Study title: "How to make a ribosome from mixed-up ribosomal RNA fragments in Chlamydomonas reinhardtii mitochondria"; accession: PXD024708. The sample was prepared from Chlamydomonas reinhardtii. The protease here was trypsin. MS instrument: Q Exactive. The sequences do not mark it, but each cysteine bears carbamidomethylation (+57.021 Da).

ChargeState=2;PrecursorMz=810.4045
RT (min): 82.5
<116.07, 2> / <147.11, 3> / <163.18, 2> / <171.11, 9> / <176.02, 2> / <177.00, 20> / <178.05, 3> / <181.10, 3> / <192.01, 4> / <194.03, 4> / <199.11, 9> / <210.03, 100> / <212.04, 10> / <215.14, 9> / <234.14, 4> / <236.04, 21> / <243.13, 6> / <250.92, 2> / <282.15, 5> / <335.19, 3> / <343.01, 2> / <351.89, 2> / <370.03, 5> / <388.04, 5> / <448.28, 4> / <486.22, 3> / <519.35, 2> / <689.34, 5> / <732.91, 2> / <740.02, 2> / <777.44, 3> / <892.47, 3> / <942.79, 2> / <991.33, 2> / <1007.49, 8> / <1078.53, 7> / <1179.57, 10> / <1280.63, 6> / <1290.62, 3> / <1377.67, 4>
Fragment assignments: 147.11 is y1, 234.14 is y2, 335.19 is y3, 448.28 is y4, 777.44 is y7, 892.47 is y8, 1007.49 is y9, 1078.53 is y10, 1179.57 is y11, 1280.63 is y12, 1377.67 is y13, 689.34 is y13++, 243.13 is b2, 215.14 is a2
Peptide call: LEPTTADDSLELTSK
Match confidence: very high
Mods: none
Monoisotopic mass: 1618.7938 Da
Explained intensity: 25%
Cleavages seen: 11 of 14